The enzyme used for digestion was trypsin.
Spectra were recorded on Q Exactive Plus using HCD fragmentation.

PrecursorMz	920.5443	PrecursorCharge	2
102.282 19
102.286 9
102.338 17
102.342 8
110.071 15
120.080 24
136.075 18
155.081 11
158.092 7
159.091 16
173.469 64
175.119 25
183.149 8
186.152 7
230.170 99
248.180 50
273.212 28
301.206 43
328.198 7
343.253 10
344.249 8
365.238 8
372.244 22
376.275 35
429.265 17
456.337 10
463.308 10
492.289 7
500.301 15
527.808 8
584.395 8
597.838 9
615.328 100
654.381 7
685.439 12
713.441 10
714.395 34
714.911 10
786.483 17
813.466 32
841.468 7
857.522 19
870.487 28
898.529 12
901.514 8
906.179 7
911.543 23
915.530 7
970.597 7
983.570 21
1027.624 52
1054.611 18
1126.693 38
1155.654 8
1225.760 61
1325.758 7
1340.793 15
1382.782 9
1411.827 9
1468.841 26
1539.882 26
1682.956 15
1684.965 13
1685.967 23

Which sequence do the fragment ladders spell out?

A precursor at m/z 920.5443 with charge 2+ means a neutral mass of 1839.074 Da.

y series, read from the C-terminus, starting from water plus a proton (19.018):
y1 175.119: +156.101 = R
y? 685.439: +510.320 = a gap, left open
y? 786.483: +101.044 = T
y? 857.522: +71.039 = A
y? 970.597: +113.075 = L/I
y? 1027.624: +57.027 = G
y? 1126.693: +99.069 = V
y? 1225.760: +99.067 = V
y? 1340.793: +115.033 = D
y? 1411.827: +71.034 = A
y? 1468.841: +57.014 = G
y? 1539.882: +71.041 = A
Last y ion to MH+: 300.20 = A with the terminal +229.16

b fragments, read from the N-terminus, starting with one proton (1.007):
b1 301.206: +300.199 = A with the terminal +229.16
b2 372.244: +71.038 = A
b3 429.265: +57.021 = G
b4 500.301: +71.036 = A
b5 615.328: +115.027 = D
b6 714.395: +99.067 = V
b7 813.466: +99.071 = V
b8 870.487: +57.021 = G
b9 983.570: +113.083 = L/I
b10 1054.611: +71.041 = A
b11 1155.654: +101.043 = T
b13 1325.758: +170.104 = a gap that may be A + V, or G + L/I (this step gives no order)
b14 1382.782: +57.024 = G

The complement of y 175.119 lies 283.19 from b 1382.782: a gap, left open

Together the steps give (+229.16)-AAGADVVGLAT[170.104 Da]G[283.19 Da]R, with each open stretch written as its mass. L is written for L/I.

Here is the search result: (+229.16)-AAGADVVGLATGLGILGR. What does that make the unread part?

- GL: calculated 170.106, observed 170.104
- ILG: calculated 283.190, observed 283.19
Whole peptide: calculated 1839.078 Da, measured 1839.074.

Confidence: very high
Matched peaks: 175.12 = y1 | 685.44 = y7 | 786.48 = y8 | 857.52 = y9 | 970.60 = y10 | 1027.62 = y11 | 1126.69 = y12 | 1225.76 = y13 | 1340.79 = y14 | 1411.83 = y15 | 1468.84 = y16 | 1539.88 = y17 | 301.21 = b1 | 372.24 = b2 | 429.27 = b3 | 500.30 = b4 | 615.33 = b5 | 714.40 = b6 | 813.47 = b7 | 870.49 = b8 | 983.57 = b9 | 1054.61 = b10 | 1155.65 = b11 | 1325.76 = b13 | 1382.78 = b14 | 158.09 = y1-NH3 | 328.20 = y3-NH3 | 273.21 = a1 | 344.25 = a2 | 911.54 = precursor-H2O++ | 230.17 = whole tag